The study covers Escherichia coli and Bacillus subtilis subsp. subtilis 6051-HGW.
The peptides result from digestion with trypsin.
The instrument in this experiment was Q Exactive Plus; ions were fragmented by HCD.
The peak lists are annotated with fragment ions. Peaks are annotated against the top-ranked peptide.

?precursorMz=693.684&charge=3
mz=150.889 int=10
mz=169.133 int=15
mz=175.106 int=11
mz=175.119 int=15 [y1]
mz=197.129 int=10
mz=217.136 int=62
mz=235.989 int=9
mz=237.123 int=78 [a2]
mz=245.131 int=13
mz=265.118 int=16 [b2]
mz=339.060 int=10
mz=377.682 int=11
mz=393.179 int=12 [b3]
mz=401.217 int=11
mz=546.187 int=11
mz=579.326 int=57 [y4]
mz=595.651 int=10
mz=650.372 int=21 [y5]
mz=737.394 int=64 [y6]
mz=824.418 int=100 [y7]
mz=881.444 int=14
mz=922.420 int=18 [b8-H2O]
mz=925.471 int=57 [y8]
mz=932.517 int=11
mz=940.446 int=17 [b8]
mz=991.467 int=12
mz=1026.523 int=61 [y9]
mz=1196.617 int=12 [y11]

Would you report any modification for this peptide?
Negative.

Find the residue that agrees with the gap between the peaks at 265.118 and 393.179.
The peaks are 128.061 apart, matching glutamine (Q) with residue mass 128.059.

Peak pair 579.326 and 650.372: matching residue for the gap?
Peak-to-peak difference 71.046; matches alanine (A), residue mass 71.037.

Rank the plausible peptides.
TYQLTEFGITTSSAYQLR
Conf.: 0.99